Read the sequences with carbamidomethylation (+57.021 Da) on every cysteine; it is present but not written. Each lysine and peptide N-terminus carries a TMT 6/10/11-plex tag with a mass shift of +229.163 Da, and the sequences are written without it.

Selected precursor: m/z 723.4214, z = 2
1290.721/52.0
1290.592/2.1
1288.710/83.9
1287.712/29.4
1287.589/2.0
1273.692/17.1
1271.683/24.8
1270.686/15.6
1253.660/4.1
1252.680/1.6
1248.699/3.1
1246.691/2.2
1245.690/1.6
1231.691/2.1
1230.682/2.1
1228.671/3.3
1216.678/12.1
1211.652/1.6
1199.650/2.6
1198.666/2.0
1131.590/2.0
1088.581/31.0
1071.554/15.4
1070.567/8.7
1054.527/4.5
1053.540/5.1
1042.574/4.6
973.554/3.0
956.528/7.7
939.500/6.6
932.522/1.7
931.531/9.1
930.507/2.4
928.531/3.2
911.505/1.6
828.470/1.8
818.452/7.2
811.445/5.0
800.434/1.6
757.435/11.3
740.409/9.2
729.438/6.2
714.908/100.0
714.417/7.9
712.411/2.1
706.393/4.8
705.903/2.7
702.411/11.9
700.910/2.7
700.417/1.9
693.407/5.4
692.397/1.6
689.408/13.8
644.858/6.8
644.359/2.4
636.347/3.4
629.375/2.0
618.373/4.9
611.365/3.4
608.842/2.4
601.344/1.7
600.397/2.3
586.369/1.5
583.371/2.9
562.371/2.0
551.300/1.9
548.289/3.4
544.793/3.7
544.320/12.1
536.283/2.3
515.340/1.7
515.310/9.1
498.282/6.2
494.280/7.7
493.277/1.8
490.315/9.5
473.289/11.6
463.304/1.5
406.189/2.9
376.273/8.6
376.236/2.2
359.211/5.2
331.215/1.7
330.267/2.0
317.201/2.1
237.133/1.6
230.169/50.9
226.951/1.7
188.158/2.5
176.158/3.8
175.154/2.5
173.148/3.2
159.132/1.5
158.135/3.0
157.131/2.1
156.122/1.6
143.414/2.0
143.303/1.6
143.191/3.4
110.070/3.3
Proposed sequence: ERIEAQNK
Assignment confidence: confident, 99%
Close rivals: none in contention
Modifications: only the fixed ones | Calculated monoisotopic mass: 1444.8404 Da | Error: -8.4 ppm | Share of listed intensity explained: 43% | Cleavages seen: 7 of 7
Peak labels: 230.17 -> whole tag; 331.22 -> a1; 359.21 -> b1; 376.27 -> y1; 473.29 -> y2-NH3; 490.32 -> y2; 498.28 -> b2-NH3; 515.31 -> b2; 544.32 -> y7²⁺; 600.40 -> a3; 601.34 -> y3-NH3; 611.37 -> b3-NH3; 618.37 -> y3; 689.41 -> y4; 714.42 -> p-H2O²⁺; 714.91 -> p-NH3²⁺; 729.44 -> a4; 740.41 -> b4-NH3; 757.44 -> b4; 800.43 -> y5-H2O; 811.45 -> b5-NH3; 818.45 -> y5; 828.47 -> b5; 928.53 -> a6; 931.53 -> y6; 939.50 -> b6-NH3; 956.53 -> b6; 1042.57 -> a7; 1053.54 -> b7-NH3; 1070.57 -> b7

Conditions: The protein sample was treated with trypsin for digestion. Fragmentation method: HCD.